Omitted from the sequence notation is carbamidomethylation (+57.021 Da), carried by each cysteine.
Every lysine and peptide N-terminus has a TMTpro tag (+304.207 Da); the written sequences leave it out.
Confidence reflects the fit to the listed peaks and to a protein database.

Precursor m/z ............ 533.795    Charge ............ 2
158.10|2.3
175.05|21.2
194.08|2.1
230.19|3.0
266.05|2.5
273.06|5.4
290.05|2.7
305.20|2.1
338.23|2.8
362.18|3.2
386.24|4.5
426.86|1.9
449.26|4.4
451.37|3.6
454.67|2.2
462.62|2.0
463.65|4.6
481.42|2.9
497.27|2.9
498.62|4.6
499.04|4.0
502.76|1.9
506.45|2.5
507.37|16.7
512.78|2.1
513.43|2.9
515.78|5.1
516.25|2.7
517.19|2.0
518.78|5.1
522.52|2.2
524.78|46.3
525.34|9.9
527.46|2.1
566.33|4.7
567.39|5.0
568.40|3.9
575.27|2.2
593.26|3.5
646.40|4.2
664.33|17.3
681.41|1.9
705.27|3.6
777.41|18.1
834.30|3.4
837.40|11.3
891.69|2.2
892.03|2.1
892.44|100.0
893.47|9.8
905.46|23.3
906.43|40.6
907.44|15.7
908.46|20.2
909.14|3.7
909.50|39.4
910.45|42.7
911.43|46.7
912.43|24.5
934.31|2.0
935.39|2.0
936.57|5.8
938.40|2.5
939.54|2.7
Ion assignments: 158.10 -> y1-NH3; 175.05 -> y1; 273.06 -> y2-NH3; 290.05 -> y2; 362.18 -> b1; 386.24 -> y3-NH3; 449.26 -> b2; 506.45 -> b3; 524.78 -> parent-H2O++; 575.27 -> b4-H2O; 593.26 -> b4; 646.40 -> b5-H2O; 664.33 -> b5; 705.27 -> y7; 777.41 -> b6; 892.44 -> b7; 893.47 -> b7 iso1
ID: GSGSALDR (99%)
Chemical formula: C37[13C]7H76N12[15N]2O16
Monoisotopic mass: 1065.5739 Da
Bonds covered: 7 of 7
Organism: Streptomyces formicae
Measured neutral mass: 1065.575 Da

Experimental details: This sample is of Streptomyces formicae origin. Sample conditions: material: whole-cell biomass; medium: SFM agar; time: 5 days growth. The enzyme used for digestion was trypsin. Instrument = Orbitrap Eclipse; fragmentation = CID. Low-resolution MS/MS; allow 0.5 m/z on fragment masses.